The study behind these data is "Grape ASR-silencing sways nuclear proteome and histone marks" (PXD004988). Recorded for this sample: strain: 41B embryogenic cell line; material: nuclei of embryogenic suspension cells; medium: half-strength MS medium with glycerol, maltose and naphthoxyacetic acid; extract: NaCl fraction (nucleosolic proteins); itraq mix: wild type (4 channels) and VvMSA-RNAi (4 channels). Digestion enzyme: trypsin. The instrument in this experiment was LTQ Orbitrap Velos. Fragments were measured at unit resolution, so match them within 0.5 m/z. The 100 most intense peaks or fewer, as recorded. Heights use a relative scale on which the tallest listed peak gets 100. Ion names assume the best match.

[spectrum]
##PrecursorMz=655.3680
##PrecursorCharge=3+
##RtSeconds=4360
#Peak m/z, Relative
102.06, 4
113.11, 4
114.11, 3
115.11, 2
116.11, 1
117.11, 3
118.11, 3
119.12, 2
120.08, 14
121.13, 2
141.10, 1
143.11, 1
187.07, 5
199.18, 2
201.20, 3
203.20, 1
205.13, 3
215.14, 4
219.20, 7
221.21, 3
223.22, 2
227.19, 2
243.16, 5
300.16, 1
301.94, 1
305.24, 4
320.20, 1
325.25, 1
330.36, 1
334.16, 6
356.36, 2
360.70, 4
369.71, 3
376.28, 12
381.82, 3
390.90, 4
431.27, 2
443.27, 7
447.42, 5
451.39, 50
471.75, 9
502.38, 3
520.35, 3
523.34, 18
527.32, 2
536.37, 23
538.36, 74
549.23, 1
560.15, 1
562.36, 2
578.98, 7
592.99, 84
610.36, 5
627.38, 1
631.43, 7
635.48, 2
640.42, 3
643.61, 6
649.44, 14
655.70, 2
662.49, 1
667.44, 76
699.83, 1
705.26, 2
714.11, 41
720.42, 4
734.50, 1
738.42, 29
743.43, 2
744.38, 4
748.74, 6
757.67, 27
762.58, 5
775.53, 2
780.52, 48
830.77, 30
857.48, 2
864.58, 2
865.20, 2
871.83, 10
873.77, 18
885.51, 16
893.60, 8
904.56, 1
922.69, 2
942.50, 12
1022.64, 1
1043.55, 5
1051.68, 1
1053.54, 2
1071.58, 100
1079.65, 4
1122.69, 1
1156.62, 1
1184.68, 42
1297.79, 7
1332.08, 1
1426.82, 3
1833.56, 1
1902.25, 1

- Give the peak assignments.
  451.39 y1 | 538.36 y2 | 667.44 y3 | 334.16 y3++ | 780.52 y4 | 390.90 y4++ | 893.60 y5 | 447.42 y5++ | 1022.64 y6 | 1079.65 y7 | 376.28 b1 | 523.34 b2 | 610.36 b3 | 738.42 b4 | 369.71 b4++ | 885.51 b5 | 443.27 b5++ | 942.50 b6 | 471.75 b6++ | 1071.58 b7 | 536.37 b7++ | 1184.68 b8 | 592.99 b8++ | 1297.79 b9 | 1426.82 b10 | 714.11 b10++ | 757.67 b11++ | 520.35 y2-H2O | 762.58 y4-H2O | 720.42 b4-H2O | 640.42 b9-H2O++

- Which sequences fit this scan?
  [iTRAQ8plex]-AFSQFGEILESK[iTRAQ8plex]
Conf.: confident
Alternatives: n/a

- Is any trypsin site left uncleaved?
  The peptide contains none.

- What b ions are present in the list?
  b1, b2, b3, b4, b5, b6, b7, b8, b9, b10 and b11.